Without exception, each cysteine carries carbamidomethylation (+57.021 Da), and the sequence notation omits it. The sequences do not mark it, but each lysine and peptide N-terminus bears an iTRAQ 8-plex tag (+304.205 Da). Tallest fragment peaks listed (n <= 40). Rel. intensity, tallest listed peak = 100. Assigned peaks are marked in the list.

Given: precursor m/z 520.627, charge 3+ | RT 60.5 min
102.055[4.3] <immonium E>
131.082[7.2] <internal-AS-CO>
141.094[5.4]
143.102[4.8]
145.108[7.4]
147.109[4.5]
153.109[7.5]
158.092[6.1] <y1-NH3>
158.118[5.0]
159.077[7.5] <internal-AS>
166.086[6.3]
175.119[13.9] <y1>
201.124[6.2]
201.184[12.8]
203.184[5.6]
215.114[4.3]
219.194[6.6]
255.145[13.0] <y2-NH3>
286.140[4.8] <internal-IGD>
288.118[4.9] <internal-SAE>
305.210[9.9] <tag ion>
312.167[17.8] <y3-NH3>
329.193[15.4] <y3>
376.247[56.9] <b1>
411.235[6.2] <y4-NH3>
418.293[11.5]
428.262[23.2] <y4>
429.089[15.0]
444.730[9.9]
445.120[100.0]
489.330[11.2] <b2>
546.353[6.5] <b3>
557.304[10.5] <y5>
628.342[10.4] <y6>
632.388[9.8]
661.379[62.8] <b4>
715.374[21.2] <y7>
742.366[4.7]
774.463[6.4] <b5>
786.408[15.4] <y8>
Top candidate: AIGDLASAEVGPR
Assignment confidence: near certain
Molecular formula: C60[13C]7H114N19[15N]O22
Backbone bonds with an ion: 11 of 12
Protein match: Aminopeptidase B (Rnpep, O09175)
Precursor neutral mass: 1558.859 Da

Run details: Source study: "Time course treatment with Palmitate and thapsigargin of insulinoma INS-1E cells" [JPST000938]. Sample from Rattus rattus. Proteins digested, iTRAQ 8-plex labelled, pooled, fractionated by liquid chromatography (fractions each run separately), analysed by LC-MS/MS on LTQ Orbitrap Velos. Sample details: material: INS-1E insulinoma cells; strain: INS-1E. Digestion enzyme: trypsin. Fragmentation by HCD; spectra measured on LTQ Orbitrap Velos.